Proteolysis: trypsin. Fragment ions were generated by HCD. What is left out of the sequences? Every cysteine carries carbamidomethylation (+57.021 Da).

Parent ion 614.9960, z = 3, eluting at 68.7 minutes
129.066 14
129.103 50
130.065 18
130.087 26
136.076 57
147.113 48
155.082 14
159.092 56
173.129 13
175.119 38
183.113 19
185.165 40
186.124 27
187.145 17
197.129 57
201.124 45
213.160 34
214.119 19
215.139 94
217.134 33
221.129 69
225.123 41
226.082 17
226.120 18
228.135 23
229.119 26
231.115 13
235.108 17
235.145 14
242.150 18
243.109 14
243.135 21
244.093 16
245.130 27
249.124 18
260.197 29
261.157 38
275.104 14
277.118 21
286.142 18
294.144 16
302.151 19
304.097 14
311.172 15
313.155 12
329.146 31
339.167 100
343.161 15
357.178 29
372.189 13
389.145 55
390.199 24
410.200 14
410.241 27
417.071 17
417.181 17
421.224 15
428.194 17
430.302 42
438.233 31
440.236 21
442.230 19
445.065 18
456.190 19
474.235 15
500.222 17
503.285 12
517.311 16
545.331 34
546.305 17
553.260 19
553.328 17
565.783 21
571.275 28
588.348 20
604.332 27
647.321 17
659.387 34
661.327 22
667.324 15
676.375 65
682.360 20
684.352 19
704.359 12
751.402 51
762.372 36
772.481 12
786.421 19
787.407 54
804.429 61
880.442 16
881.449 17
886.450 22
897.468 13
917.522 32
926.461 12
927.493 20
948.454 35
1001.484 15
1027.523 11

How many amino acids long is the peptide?
Number of residues: 16.

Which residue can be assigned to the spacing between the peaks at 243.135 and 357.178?
The peaks are 114.043 apart, matching asparagine (N) with residue mass 114.043.

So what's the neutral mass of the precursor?
Computed: 1841.966 Da. Method: (m/z − 1.00728) × 3.

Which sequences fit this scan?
{"ELNVDLNQLQMDGILK": "99%"}

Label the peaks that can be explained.
147.113: y1; 260.197: y2; 187.145: y3++; 430.302: y4; 545.331: y5; 676.375: y6; 804.429: y7; 917.522: y8; 243.135: b2; 357.178: b3; 571.275: b5; 684.352: b6; 926.461: b8; 129.103: y1-H2O; 130.087: y1-NH3; 786.421: y7-H2O; 787.407: y7-NH3; 225.123: b2-H2O; 339.167: b3-H2O; 438.233: b4-H2O; 553.260: b5-H2O; 667.324: b6-NH3; 215.139: a2; 286.142: int DGI; 304.097: int MDG; 329.146: int NVD; 343.161: int DLN; 417.181: int MDGI; 442.230: int LNVD